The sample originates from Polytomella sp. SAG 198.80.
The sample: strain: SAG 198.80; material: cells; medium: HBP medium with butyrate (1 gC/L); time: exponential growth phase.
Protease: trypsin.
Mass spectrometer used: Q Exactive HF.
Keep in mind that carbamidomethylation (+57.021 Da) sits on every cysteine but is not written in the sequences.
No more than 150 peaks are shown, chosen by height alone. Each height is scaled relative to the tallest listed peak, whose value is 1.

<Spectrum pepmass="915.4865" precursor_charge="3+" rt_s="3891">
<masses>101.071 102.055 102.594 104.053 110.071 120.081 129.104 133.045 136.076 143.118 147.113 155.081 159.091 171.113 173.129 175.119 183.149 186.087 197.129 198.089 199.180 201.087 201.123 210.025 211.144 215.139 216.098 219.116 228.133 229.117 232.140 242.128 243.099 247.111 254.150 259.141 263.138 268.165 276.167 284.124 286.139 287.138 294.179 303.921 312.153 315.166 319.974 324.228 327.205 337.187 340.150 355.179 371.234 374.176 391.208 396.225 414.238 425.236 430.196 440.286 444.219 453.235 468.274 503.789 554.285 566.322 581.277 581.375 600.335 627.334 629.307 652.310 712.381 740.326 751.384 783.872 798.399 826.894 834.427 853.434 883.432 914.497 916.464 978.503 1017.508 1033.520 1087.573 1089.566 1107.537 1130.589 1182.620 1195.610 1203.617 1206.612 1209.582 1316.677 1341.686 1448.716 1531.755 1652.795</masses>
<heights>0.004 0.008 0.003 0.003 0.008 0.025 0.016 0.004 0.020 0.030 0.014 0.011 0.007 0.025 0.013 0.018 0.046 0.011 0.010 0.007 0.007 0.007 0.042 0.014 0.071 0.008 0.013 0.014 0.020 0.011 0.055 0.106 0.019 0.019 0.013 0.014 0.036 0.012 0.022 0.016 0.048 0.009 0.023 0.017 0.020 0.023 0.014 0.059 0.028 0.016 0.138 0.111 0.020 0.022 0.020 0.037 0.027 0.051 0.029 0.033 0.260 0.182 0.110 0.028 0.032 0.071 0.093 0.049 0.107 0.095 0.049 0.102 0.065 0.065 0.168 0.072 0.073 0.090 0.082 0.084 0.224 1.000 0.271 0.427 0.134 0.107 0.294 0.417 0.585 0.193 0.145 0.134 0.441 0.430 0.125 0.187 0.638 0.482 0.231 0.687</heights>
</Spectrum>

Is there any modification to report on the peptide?
Yes, record acetylation on the N-terminus.

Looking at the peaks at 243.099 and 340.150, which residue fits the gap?
That is a gap of 97.051, so it matches proline (P) (residue mass 97.053).

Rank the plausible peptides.
[+42.0106]-AEPLILNSVIGFGGQVEGGLVAHPDGR
Confidence in the match: 99%

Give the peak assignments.
175.119 [y1+], 232.140 [y2+], 444.219 [y4+], 581.277 [y5+], 652.310 [y6+], 751.384 [y7+], 978.503 [y10+], 1107.537 [y11+], 554.285 [y11++], 1206.612 [y12+], 1448.716 [y15+], 798.399 [y16++], 1652.795 [y17+], 826.894 [y17++], 883.432 [y18++], 1033.520 [y21++], 243.099 [b2+], 340.150 [b3+], 453.235 [b4+], 566.322 [b5+], 1316.677 [y13-H2O+], 312.153 [a3+], 425.236 [a4+], 143.118 [int. IG-CO], 171.113 [int. IG], 183.149 [int. PL-CO], 186.087 [int. GQ], 201.123 [int. VE-CO], 211.144 [int. PL], 228.133 [int. LN], 229.117 [int. VE], 286.139 [int. VEG], 315.166 [int. LNS], 324.228 [int. PLI], 101.071 [immonium Q], 102.055 [immonium E], 110.071 [immonium H], 120.081 [immonium F]

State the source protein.
Cilia- and flagella-associated protein 52 (PPAR00522_LOCUS21087, A0A7S0VJE7, Polytomella parva), residues 2 to 28.